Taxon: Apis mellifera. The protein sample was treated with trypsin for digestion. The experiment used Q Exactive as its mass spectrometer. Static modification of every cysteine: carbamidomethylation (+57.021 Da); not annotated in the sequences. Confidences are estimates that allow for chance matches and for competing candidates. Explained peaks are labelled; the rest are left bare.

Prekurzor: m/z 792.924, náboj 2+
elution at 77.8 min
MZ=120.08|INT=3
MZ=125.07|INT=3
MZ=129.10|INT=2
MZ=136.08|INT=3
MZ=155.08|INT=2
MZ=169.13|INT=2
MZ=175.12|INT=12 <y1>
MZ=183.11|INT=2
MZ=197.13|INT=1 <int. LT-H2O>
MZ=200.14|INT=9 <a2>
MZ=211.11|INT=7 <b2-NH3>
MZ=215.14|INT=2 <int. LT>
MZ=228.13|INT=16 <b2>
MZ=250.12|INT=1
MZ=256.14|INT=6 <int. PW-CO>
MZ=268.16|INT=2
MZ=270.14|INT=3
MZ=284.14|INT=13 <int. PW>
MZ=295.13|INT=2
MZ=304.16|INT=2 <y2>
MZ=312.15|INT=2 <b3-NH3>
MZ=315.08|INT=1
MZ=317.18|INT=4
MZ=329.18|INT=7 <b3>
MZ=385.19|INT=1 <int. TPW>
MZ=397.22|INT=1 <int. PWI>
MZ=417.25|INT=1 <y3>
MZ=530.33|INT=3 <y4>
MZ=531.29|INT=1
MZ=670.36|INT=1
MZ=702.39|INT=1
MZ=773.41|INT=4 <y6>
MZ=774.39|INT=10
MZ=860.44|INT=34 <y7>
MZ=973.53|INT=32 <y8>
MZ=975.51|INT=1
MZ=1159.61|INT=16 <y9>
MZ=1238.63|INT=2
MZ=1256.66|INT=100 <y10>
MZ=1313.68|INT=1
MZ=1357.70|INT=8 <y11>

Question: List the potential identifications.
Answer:
#1 NLTPWISNELLER | 99%

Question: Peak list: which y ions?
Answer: y1, y2, y3, y4, y6, y7, y8, y9, y10 and y11.

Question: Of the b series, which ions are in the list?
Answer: b2 and b3.

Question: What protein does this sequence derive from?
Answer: Hrp65 protein isoform X1 (726178, A0A7M7M5V9), residues 230 to 242.